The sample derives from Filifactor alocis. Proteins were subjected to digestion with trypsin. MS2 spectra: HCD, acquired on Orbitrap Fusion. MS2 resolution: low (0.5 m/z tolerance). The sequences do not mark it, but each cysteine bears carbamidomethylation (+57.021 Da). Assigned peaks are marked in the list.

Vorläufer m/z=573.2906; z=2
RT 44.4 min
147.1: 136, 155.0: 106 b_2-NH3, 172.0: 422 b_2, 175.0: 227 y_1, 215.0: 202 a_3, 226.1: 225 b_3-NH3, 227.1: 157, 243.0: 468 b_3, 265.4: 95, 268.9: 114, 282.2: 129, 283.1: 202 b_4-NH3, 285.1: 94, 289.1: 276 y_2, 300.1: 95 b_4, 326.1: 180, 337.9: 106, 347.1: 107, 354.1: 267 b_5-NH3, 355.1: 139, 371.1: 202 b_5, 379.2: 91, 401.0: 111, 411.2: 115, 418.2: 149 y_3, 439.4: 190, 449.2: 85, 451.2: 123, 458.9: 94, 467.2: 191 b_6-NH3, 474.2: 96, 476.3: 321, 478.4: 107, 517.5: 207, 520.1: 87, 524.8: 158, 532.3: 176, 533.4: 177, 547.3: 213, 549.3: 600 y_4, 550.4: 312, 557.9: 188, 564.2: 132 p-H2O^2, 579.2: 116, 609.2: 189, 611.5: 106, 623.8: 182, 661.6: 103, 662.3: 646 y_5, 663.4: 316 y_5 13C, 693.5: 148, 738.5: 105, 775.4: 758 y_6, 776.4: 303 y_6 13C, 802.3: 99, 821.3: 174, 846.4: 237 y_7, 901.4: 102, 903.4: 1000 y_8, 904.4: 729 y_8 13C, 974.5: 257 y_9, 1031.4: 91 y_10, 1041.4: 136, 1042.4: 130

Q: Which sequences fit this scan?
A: NGAGAIIMENR
Assignment confidence: confident

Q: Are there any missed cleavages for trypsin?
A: Count: 0.

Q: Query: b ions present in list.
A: b2, b3, b4 and b5.

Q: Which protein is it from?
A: Copper amine oxidase domain protein (HMPREF0389_01566, D6GTX6), residues 36 to 46.

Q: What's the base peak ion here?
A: The ion at m/z 903.4 is y_8, corresponding to the last 8 residues (GAIIMENR), charge 1+.